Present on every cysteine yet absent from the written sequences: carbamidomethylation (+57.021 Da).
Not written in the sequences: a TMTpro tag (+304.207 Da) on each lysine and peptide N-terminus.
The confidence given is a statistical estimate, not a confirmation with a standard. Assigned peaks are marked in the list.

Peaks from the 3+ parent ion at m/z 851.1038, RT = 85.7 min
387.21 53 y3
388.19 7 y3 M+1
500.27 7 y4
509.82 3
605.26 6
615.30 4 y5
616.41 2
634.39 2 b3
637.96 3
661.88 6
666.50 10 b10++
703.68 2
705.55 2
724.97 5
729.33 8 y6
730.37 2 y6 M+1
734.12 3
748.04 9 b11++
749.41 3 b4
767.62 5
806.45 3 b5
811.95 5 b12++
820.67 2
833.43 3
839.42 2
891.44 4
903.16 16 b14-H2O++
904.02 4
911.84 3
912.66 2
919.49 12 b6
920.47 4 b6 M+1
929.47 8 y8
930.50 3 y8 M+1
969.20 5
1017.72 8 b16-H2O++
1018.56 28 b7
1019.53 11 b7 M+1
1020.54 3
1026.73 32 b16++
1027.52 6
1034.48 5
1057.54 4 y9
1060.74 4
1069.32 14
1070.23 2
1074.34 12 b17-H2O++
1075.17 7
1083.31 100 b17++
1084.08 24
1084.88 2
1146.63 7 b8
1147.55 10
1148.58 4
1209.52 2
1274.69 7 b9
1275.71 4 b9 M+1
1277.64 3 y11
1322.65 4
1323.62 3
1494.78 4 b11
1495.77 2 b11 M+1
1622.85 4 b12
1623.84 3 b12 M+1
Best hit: TDLDGLVQQGYQSLNDIPDR (firm, 99%)
PTMs: only the fixed ones | Elemental formula: C103[13C]7H176N28[15N]2O39 | Explained intensity: 71% | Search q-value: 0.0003 | Protein match: Prominin-1 (PROM1, O43490) | Position in protein: 351-370 | Protein's organism: Homo sapiens | Measured neutral mass: 2550.290 Da | Residues whose order the peaks leave open: T1-L3, S13-L14, P18-R20

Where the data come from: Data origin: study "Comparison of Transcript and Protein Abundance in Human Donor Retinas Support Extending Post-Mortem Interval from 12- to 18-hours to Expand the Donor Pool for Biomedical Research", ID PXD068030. Derived from Homo sapiens. The sample: material: retina (macular punch inferior to fovea); mixed in multiplex: post-mortem interval 12 h and 18 h, 7 donors; fraction: high pH fraction 23% acetonitrile. For digestion, trypsin was used. Mass spectrometer Orbitrap Eclipse, fragmentation CID. MS2 resolution: low (0.5 m/z tolerance).